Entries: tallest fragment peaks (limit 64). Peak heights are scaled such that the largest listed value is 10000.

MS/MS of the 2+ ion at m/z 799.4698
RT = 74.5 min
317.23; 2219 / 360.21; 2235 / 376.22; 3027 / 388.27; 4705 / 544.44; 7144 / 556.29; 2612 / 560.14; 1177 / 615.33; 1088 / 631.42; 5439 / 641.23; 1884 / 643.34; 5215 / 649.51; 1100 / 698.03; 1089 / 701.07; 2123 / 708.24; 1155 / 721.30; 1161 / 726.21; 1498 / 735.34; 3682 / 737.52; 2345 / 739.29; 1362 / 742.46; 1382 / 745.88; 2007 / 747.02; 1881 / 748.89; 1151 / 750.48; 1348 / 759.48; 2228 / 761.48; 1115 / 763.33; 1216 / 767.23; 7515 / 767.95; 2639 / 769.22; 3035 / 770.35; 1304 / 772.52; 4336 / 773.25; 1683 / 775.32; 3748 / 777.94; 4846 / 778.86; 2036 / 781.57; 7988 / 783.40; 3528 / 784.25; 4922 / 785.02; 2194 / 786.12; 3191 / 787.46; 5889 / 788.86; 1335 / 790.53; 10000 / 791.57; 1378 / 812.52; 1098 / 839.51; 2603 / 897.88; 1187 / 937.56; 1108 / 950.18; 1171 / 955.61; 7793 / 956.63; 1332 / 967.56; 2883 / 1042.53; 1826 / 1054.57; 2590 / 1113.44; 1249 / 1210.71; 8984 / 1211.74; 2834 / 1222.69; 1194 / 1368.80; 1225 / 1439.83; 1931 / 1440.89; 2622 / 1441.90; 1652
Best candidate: [+229.1629]-SAPASPVQSPAK[+229.1629] (0.99)
Chemical formula: C65[13C]8H122N16[15N]2O21 | Calculated mass: 1596.9241 Da | Error: +0.6 ppm | Matched intensity: 44% | From protein: Beta-adducin (ADD2, P35612) | Residues: 596-607 | Species: Homo sapiens | Order not fixed by the main ion series: P3-A4, P6-V7, P10-A11
Assignments: 376.22 is y1 +K[+229.1629], 544.44 is y3 +PA, 631.42 is y4 +S, 759.48 is y5 +Q, 955.61 is y7 +PV, 1042.53 is y8 +S, 1210.71 is y10 +PA, 317.23 is b1 +[+229.1629]-S, 388.27 is b2 +A, 556.29 is b4 +PA, 643.34 is b5 +S, 839.51 is b7 +PV, 967.56 is b8 +Q, 1054.57 is b9 +S, 1222.69 is b11 +PA, 742.46 is y5-NH3, 937.56 is y7-H2O, 360.21 is a2, 615.33 is a5, 790.53 is parent-H2O(2+), 956.63 is y7 isotope, 1211.74 is y10 isotope

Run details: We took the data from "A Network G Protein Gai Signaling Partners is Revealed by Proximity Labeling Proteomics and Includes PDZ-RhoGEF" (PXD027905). The sample material stems from Homo sapiens. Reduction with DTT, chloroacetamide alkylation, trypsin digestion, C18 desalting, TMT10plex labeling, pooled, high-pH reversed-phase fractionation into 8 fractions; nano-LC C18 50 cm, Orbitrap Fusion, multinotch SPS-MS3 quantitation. Digest: trypsin. Acquired on Orbitrap Fusion with CID. Fragment masses are of low resolution, good to about 0.5 m/z.